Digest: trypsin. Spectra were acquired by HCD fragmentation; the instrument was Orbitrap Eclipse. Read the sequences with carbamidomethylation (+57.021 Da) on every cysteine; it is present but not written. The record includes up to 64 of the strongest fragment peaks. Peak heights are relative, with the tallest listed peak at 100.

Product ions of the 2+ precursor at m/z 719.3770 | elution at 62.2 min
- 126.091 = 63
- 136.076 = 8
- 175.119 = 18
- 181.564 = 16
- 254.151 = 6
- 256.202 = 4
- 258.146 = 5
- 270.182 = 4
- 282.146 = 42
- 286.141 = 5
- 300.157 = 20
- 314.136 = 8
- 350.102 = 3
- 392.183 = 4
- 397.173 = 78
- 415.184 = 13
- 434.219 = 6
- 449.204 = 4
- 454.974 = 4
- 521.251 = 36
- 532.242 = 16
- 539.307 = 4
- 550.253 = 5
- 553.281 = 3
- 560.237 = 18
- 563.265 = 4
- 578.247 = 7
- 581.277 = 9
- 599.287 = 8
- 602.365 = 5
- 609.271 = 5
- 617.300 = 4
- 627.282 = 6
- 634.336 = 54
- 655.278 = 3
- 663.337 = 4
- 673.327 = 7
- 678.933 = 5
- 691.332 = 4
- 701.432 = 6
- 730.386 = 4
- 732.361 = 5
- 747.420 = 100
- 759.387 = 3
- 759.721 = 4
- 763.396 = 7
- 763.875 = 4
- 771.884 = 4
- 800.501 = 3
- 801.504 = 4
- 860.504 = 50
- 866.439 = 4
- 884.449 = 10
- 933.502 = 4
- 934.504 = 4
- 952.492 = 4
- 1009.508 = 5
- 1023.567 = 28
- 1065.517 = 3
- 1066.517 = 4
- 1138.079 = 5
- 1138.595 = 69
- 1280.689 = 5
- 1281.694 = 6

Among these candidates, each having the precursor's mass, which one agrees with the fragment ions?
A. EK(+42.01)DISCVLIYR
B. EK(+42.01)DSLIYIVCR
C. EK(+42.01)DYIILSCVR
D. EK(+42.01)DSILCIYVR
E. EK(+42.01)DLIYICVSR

Choose C, EK(+42.01)DYIILSCVR. Matches among the b and y ions: 5 for A, 6 for B, 12 for C, 5 for D and 7 for E.

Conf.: very strong
Explained peaks: [(175.12, "y1"), (434.22, "y3"), (521.25, "y4"), (634.34, "y5"), (747.42, "y6"), (860.50, "y7"), (1023.57, "y8"), (1138.60, "y9"), (300.16, "b2"), (415.18, "b3"), (578.25, "b4"), (691.33, "b5"), (730.39, "y6-NH3"), (282.15, "b2-H2O"), (397.17, "b3-H2O"), (560.24, "b4-H2O"), (673.33, "b5-H2O"), (550.25, "a4"), (663.34, "a5"), (258.15, "int(K(+42.01)D-CO)"), (286.14, "int(K(+42.01)D)"), (392.18, "int(DYI)"), (449.20, "int(K(+42.01)DY)"), (126.09, "K(ac)-NH3 immonium"), (136.08, "Y immonium")]